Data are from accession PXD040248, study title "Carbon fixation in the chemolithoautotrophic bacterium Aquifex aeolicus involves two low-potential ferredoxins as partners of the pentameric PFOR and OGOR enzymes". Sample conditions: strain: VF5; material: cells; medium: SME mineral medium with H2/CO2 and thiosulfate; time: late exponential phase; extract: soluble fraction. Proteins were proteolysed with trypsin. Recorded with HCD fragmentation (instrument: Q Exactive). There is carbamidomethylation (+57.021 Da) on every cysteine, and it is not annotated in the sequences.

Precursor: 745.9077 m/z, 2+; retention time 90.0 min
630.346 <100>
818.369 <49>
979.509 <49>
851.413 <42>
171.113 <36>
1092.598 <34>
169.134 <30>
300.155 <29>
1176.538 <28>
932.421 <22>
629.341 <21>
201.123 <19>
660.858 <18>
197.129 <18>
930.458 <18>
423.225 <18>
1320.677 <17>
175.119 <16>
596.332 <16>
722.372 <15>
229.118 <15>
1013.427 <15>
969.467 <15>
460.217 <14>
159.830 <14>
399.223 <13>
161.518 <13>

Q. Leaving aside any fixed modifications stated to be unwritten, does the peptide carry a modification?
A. Modifications to report: none.

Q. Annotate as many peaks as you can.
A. 423.225 -> y3; 722.372 -> y6; 851.413 -> y7; 979.509 -> y8; 1092.598 -> y9; 596.332 -> y10²⁺; 660.858 -> y11²⁺; 171.113 -> b2; 300.155 -> b3; 399.223 -> b4

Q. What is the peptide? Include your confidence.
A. AVEVLKEEGIFEK
Reliability: 99%

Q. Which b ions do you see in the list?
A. b2, b3 and b4.

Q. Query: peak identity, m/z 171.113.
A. The peak at m/z 171.113 belongs to b2, i.e. the first 2 residues (AV), charge 1+.

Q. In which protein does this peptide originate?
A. Uncharacterized protein (aq_492, O66782), residues 79 to 91.